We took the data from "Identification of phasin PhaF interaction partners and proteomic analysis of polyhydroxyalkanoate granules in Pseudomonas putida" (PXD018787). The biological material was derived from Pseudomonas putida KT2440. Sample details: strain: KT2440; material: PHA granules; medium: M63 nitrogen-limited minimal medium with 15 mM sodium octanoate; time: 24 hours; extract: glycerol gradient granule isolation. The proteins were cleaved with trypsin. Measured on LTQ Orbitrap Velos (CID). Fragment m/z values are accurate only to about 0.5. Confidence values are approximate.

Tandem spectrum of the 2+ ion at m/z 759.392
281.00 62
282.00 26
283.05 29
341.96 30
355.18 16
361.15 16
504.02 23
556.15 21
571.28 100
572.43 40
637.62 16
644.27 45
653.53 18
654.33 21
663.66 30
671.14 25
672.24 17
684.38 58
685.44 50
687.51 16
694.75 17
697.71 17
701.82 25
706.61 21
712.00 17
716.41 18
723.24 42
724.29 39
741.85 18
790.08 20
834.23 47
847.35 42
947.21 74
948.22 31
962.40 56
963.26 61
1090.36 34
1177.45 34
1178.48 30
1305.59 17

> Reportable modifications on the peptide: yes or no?
Modifications to report: none.

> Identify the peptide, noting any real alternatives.
- DPQSQDYLPLTLK - 0.99

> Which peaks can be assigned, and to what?
ion	m/z
y3	361.15
b5	556.15
y5	571.28
y5 isotope	572.43
y11^2+	653.53
b6	671.14
y6	684.38
y12^2+	701.82
b7	834.23
y7	847.35
b8	947.21
b8 isotope	948.22
y8	962.40
y9	1090.36
y10	1177.45
y10 isotope	1178.48
y11	1305.59

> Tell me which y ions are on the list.
y3, y5, y6, y7, y8, y9, y10, y11 and y12.

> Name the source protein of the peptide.
Glycine-glutamate dipeptide porin (opdP, Q88PG7), residues 23 to 35.

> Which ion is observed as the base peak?
Identity of m/z 571.28: y5 - the last 5 residues (PLTLK), charge 1+.